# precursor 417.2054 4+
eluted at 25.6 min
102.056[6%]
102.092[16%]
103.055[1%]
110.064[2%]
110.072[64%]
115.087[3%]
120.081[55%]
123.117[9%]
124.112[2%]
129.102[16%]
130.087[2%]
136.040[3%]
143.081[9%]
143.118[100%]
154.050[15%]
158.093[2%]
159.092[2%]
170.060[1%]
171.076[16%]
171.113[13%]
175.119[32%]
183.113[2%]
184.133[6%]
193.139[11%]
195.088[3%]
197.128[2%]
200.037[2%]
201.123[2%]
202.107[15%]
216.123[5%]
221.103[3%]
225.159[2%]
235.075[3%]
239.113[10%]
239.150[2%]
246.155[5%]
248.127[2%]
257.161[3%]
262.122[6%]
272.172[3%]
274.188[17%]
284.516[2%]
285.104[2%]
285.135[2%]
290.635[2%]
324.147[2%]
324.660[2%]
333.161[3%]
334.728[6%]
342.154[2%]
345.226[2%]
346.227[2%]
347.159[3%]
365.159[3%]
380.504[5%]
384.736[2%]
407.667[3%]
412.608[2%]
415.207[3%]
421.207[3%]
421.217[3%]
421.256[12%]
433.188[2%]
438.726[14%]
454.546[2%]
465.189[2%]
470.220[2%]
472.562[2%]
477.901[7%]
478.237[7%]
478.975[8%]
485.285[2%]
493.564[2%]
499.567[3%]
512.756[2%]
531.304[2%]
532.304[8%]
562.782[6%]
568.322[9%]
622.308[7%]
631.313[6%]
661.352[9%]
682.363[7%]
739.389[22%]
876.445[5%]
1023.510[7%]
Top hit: GLSM(ox)HTFHGNFFVR
Posterior probability: 99%
Competing matches: nothing close
PTMs: oxidation on M4; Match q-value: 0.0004; Taxon: Homo sapiens; Order not shown by the fragments: G1-L2
Annotation: 110.07 -> immonium H, 120.08 -> immonium F, 143.12 -> a_2, 158.09 -> y_1-NH3, 171.11 -> b_2, 175.12 -> y_1, 183.11 -> internal LS-H2O, 195.09 -> internal HG, 201.12 -> internal LS, 221.10 -> internal HT-H2O, 235.08 -> internal SM(ox), 239.11 -> internal HT, 257.16 -> y_2-NH3, 274.19 -> y_2, 285.14 -> internal FH, 342.15 -> internal FHG, 421.22 -> y_10³⁺, 421.26 -> y_3, 438.73 -> y_7²⁺, 470.22 -> y_11³⁺, 478.24 -> b_5-CH4SO, 562.78 -> y_9²⁺, 568.32 -> y_4, 622.31 -> y_10-H2O²⁺, 631.31 -> y_10²⁺, 682.36 -> y_5, 739.39 -> y_6, 876.45 -> y_7, 1023.51 -> y_8

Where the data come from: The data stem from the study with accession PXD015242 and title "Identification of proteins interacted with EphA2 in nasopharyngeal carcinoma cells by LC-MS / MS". This sample is of Homo sapiens origin. Experimental condition: strain: 5-8F nasopharyngeal carcinoma cell line; material: cell lysate; health: nasopharyngeal carcinoma; extract: anti-EphA2 co-immunoprecipitate, SDS-PAGE in-gel tryptic digest. For digestion, trypsin was used. The instrument in this experiment was Q Exactive; ions were fragmented by HCD.